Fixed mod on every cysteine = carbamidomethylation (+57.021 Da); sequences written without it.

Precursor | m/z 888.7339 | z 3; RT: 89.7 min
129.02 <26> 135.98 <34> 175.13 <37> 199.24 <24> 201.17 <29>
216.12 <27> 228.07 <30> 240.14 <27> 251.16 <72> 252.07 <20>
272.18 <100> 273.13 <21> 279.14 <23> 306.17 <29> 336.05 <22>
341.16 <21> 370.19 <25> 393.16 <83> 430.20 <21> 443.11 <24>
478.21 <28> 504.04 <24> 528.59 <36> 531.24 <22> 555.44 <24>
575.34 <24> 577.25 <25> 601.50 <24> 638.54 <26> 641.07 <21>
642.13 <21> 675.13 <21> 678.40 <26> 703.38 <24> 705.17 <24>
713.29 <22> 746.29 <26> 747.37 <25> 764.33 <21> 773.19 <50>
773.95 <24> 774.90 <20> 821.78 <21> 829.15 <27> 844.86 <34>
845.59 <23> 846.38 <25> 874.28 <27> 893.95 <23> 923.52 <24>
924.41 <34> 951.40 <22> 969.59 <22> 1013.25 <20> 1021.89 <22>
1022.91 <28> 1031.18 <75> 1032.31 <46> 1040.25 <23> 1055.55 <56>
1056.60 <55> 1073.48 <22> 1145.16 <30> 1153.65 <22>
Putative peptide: DYGGISQVSDHQSHPIGFHYS(+79.97)PR (confident)
Modified residues: phosphorylation on S21
Chemical formula: C114H163N34O39P
Mass error: +9.2 ppm
Cleavages seen: 8 of 22
From protein: Nuclear rim protein 1 (NUR1, Q12066)
Location: 376-398
Organism: Saccharomyces cerevisiae
Neutral mass: 2663.180 Da
Residues whose order the peaks leave open: D1-Y2, I5-D10, H11-H14, P15-F18, H19-S21
Ion assignments: imm Y at 135.98, y1+ at 175.13, a2+ at 251.16, y2+ at 272.18, b2+ at 279.14, b3+ at 336.05, y3-H3PO4+ at 341.16, y5++ at 370.19, b4+ at 393.16, a5+ at 478.21, y9-H3PO4++ or y8++ at 528.59, y9++ at 577.25, b7-H2O+ at 703.38, y13++ at 821.78, y18-H3PO4++ at 1031.18, y9-H3PO4+ at 1055.55, y9+ at 1153.65

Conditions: Taxonomy: Saccharomyces cerevisiae. Digestion of the proteins employed trypsin. Spectra from Orbitrap Fusion Lumos. Fragment m/z values are accurate only to about 0.5.